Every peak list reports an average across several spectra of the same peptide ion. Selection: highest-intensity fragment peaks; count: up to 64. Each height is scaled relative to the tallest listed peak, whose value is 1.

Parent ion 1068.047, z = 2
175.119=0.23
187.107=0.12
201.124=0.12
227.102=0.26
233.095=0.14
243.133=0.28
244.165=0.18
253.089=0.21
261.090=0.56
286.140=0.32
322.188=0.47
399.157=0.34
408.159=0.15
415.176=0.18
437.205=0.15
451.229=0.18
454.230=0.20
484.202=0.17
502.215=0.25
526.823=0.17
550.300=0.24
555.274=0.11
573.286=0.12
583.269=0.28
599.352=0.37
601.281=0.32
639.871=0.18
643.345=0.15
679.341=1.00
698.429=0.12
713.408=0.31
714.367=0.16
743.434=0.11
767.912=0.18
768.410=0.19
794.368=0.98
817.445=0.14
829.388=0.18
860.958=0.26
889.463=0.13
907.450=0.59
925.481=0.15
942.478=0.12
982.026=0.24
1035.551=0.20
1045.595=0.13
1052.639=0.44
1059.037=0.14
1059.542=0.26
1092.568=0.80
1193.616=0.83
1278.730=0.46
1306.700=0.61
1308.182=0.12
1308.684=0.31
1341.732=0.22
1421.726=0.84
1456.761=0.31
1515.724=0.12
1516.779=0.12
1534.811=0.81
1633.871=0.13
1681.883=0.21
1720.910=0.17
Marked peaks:
y1: 175.119
internal SV: 187.107
internal LE: 243.133
b3: 286.140
y2: 322.188
y3: 451.229
b5-H2O: 484.202
b5: 502.215
y4: 550.300
a6: 573.286
b6-H2O: 583.269
b6: 601.281
y5: 679.341
b7: 714.367
y13^2: 767.912
y13^2 iso1: 768.410
y6: 794.368
y14^2: 817.445
b8: 829.388
y15^2: 860.958
y7: 907.450
y16^2: 925.481
b9: 942.478
y17^2: 982.026
y8: 1035.551
p-H2O^2: 1059.037
p-NH3^2: 1059.542
y9: 1092.568
y10: 1193.616
y11: 1306.700
b13: 1341.732
y12: 1421.726
b14: 1456.761
y13: 1534.811
y14: 1633.871
y15: 1720.910
Proposed peptides:
  GDLESVLDLTGKLN[Deamidated]EVEFR: 0.99
Elemental formula: C93H151N23O34; Theoretical neutral mass: 2134.0794 Da; Matched intensity: 67%; Bonds covered: 17 of 18; Protein match: Phenylalanine--tRNA ligase beta subunit (pheT, P07395); Position in protein: 619-637; Species: Escherichia coli; Order not shown by the fragments: G1-D2

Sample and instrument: The specimen is from Escherichia coli. Fragmentation | HCD.